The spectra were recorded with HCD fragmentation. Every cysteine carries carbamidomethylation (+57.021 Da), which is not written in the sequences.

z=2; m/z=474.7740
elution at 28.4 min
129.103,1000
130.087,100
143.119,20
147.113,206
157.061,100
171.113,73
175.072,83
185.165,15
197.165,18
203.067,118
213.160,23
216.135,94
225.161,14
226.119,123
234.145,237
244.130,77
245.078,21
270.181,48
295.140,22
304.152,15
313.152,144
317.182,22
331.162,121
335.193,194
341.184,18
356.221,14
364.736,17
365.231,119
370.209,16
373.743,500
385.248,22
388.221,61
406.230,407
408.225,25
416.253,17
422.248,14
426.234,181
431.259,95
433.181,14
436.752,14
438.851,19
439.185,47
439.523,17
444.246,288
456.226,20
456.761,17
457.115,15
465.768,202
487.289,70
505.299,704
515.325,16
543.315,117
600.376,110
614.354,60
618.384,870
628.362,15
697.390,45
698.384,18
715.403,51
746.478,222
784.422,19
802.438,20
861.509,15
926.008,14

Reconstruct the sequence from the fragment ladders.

Given a precursor m/z of 474.7740 and a charge of 2+, the neutral mass equals 947.533 Da.

y ladder (C-terminus first), start = water + proton (19.018):
y1 147.113: +128.095 = K
y2 234.145: +87.032 = S
y3 335.193: +101.048 = T
y4 406.230: +71.037 = A
y5 505.299: +99.069 = V
y6 618.384: +113.085 = L/I
y7 746.478: +128.094 = K
y8 861.509: +115.031 = D
From the final y ion to the whole peptide (MH+): 87.03 = S

b ladder (N-terminus first), start = proton (1.007):
b2 203.067: +202.060 = a mass that would fit A + M, or D + S
b3 331.162: +128.095 = K
b4 444.246: +113.084 = L/I
b5 543.315: +99.069 = V
b6 614.354: +71.039 = A
b7 715.403: +101.049 = T
b8 802.438: +87.035 = S
Delta mass, final b ion to full peptide (MH+ minus water): 128.09 = K

The matching peptide is SDKLVATSK; 947.529 Da is its calculated mass. The masses do not tell L from I, so that choice is not read from the ladders.

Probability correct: 99%
Peaks accounted for: y(1) (147.11); y(2) (234.15); y(3) (335.19); y(4) (406.23); y(5) (505.30); y(6) (618.38); y(7) (746.48); y(7)++ (373.74); y(8) (861.51); y(8)++ (431.26); b(2) (203.07); b(3) (331.16); b(4) (444.25); b(5) (543.32); b(6) (614.35); b(7) (715.40); b(8) (802.44); y(1)-H2O (129.10); y(1)-NH3 (130.09); y(2)-H2O (216.14); y(3)-H2O (317.18); y(4)-H2O (388.22); y(5)-H2O (487.29); y(6)-H2O (600.38); y(7)-H2O++ (364.74); y(7)-NH3++ (365.23); y(8)-H2O++ (422.25); b(3)-H2O (313.15); b(4)-H2O (426.23); b(7)-H2O (697.39); b(8)-H2O (784.42); a(2) (175.07); a(4) (416.25); parent-H2O++ (465.77); internal-VA-CO (143.12); internal-VA (171.11); internal-LV-CO (185.17); internal-LV (213.16); internal-DK (244.13); internal-LVAT (385.25)